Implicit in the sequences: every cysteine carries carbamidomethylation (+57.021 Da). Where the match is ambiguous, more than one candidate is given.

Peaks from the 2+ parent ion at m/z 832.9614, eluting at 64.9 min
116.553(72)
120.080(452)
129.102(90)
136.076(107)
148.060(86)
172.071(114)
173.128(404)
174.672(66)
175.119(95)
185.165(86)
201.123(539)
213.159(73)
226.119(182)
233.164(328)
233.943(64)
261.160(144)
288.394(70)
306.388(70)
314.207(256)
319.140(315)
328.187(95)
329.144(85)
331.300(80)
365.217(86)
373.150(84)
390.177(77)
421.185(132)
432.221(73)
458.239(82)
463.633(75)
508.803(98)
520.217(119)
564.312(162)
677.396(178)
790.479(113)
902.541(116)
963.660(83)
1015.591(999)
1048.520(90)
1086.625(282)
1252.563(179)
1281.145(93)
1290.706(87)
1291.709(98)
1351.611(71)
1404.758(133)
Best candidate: IFNGFAPQILAQAFK - high, 99%
Formula: C81H121N19O19 | Intensity explained: 53% | Backbone bonds with an ion: 9 of 14 | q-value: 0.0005 | Neutral mass: 1663.908 Da | Stretches of unproven order: I1-F2, P7-Q8, A11-Q12, A13-K15
Fragment matches: Imm-F 120.080, y1-H2O 129.102, internal-NG 172.071, internal-PQ 226.119, a2 233.164, b2 261.160, internal-FNG 319.140, y3 365.217, internal-NGFA 390.177, b4 432.221, y5 564.312, y6 677.396, y7 790.479, y9 1015.591, y10 1086.625, y12 1290.706, y12 isotope 1291.709, y13 1404.758

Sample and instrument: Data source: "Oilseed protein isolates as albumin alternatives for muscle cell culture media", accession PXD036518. Conditions of this sample: organism: Brassica napus; material: rapeseed protein isolate; extract: alkaline extraction, acid precipitation, soluble at pH 7.2, ultrafiltration 3 kDa. The peptides come from proteins digested with trypsin. Note that the data were acquired on Orbitrap Exploris 480 with HCD fragmentation.